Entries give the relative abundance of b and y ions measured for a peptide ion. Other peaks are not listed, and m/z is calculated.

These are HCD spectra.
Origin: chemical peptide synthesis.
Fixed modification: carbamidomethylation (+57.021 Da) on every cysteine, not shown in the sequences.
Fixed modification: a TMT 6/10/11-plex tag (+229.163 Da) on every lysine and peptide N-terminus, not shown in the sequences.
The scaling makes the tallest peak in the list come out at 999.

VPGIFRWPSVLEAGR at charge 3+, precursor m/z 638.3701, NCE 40
175.119 380 y1
232.140 50 y2
303.178 509 y3
329.239 859 b1
414.732 30 y8++
426.291 10 b2
432.220 80 y4
450.287 280 b6++
483.313 210 b3
507.772 10 y9++
543.327 50 b7++
545.304 140 y5
585.823 30 y10++
596.397 330 b4
635.369 130 b9++
644.373 100 y6
659.357 30 y11++
684.903 160 b10++
715.899 10 y12++
731.405 240 y7
741.445 110 b11++
743.465 100 b5
744.410 60 y13++
792.936 969 y14++
805.966 140 b12++
828.457 999 y8
841.485 30 b13++
869.996 80 b14++
899.566 20 b6
1014.537 450 y9

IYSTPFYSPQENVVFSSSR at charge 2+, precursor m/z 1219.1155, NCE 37
175.119 130 y1
262.151 50 y2
343.254 999 b1
349.183 70 y3
436.215 140 y4
506.318 599 b2
583.283 180 y5
593.350 719 b3
625.312 20 y11++
682.352 140 y6
694.397 649 b4
781.420 70 y7
895.463 230 y8
938.518 180 b6
1024.506 50 y9
1101.582 150 b7
1152.564 30 y10
1188.614 190 b8
1249.617 330 y11
1336.649 180 y12
1499.713 60 y13
1646.781 20 y14
1743.834 140 y15
1931.913 20 y17

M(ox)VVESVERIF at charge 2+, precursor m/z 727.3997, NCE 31
166.086 80 y1
279.170 140 y2
377.206 440 b1
435.271 699 y3
476.274 220 b2
564.314 100 y4
575.342 240 b3
588.318 999 b8++
644.860 360 b9++
663.382 120 y5
704.385 460 b4
750.414 929 y6
791.417 250 b5
879.457 450 y7
890.485 290 b6
978.525 609 y8
1019.528 220 b7
1077.594 689 y9

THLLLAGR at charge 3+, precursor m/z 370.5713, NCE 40
175.119 260 y1
232.140 80 y2
234.642 150 b2++
291.184 30 b3++
303.178 310 y3
331.218 509 b1
416.262 559 y4
468.277 999 b2
581.361 90 b3
642.430 30 y6
694.445 10 b4